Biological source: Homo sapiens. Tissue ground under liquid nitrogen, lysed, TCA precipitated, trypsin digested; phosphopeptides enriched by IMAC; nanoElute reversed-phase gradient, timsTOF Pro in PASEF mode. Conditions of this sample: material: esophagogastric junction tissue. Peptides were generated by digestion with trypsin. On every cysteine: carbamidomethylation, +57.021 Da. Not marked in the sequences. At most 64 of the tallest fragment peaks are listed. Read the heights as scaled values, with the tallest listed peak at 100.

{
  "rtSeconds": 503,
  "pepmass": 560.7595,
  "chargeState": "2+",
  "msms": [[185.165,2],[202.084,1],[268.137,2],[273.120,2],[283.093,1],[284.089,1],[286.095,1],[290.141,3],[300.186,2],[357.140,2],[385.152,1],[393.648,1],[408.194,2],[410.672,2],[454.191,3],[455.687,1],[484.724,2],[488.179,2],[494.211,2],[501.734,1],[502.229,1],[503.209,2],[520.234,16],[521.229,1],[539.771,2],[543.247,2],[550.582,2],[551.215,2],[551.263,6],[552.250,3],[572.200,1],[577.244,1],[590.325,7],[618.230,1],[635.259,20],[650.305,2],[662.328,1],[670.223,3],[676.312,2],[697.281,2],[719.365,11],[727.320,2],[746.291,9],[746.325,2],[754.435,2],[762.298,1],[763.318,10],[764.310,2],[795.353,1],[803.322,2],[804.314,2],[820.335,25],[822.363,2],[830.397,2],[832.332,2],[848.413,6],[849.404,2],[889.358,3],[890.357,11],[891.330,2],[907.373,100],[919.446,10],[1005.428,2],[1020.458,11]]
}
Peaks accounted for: 590.325 -> y5; 719.365 -> y6; 848.413 -> y7; 919.446 -> y8; 202.084 -> b2; 273.120 -> b3; 618.230 -> b6; 830.397 -> y7-H2O; 552.250 -> p-NH3++
Best candidate: SNAEESSLQR (90%)
Formula: C43H73N15O20
Precursor mass error: -10.0 ppm
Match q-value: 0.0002
Protein match: DCN1-like protein 3 (DCUN1D3, Q8IWE4)
Residues: 81-90
Protein's organism: Homo sapiens
Order taken from the database: S1-N2, S7-R10
Probably mixed in: VLSGQDTEDR (2+), giving 520.234 -> y4; 635.259 -> y5; 763.318 -> y6; 907.373 -> y8; 1020.458 -> y9